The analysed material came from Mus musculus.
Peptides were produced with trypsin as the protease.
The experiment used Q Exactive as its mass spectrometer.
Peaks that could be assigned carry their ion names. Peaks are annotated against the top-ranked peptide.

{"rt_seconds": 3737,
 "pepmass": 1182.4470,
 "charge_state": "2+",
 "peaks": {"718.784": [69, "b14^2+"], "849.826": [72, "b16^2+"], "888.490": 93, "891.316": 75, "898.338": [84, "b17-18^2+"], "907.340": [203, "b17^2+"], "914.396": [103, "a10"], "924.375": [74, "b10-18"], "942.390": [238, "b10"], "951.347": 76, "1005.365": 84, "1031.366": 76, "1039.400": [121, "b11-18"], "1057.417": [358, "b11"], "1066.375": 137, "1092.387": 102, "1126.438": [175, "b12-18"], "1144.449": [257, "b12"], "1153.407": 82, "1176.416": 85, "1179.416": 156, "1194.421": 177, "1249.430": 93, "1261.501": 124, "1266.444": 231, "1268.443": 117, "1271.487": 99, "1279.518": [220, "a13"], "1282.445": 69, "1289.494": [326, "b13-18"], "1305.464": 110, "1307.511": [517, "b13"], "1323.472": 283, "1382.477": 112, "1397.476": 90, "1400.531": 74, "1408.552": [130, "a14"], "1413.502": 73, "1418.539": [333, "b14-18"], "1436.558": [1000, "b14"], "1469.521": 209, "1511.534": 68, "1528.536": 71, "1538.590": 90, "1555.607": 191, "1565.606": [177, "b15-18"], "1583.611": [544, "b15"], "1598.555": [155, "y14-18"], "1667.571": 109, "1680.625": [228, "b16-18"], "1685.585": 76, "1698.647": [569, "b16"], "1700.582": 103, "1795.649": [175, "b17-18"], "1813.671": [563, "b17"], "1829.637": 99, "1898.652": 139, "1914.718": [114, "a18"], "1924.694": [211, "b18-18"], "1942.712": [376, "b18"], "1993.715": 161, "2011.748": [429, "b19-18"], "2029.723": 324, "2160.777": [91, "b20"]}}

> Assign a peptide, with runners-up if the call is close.
IGSSSNSDGHDSYEFDDESMQG (0.99)

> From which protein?
Dentin sialophosphoprotein (Dspp, P97399), residues 430 to 451.